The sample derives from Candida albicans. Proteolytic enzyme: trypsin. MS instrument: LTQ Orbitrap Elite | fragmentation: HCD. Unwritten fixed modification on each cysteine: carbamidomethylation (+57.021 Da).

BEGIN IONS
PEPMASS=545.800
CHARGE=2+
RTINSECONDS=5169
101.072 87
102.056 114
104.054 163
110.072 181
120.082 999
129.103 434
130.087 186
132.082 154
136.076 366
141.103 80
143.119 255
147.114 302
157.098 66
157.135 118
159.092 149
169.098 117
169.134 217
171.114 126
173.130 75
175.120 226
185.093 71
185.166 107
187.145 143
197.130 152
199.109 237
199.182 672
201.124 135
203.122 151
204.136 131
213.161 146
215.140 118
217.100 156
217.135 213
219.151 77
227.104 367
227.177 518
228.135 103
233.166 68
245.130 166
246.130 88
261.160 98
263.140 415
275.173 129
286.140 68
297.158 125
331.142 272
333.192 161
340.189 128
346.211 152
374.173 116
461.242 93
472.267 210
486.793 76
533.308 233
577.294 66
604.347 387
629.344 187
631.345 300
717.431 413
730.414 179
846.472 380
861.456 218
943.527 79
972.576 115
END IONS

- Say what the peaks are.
  175.12 (y1 +R); 333.19 (y3 +AS); 533.31 (y5 +SI); 604.35 (y6 +A); 717.43 (y7 +L); 846.47 (y8 +E); 943.53 (y9 +P); 472.27 (y9++); 245.13 (b2 +FP); 374.17 (b3 +E); 217.14 (a2); 340.19 (internal-PEL); 102.06 (Imm-E); 120.08 (Imm-F)

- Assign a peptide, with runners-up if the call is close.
  - FPELASIASR | 0.99

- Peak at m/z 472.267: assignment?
  m/z 472.267 is assigned as y9++, that is, the last 9 residues (PELASIASR), charge 2+.

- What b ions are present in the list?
  b2 and b3.

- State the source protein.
  Hydrolase (NIT3, Q59WF0), residues 173 to 182.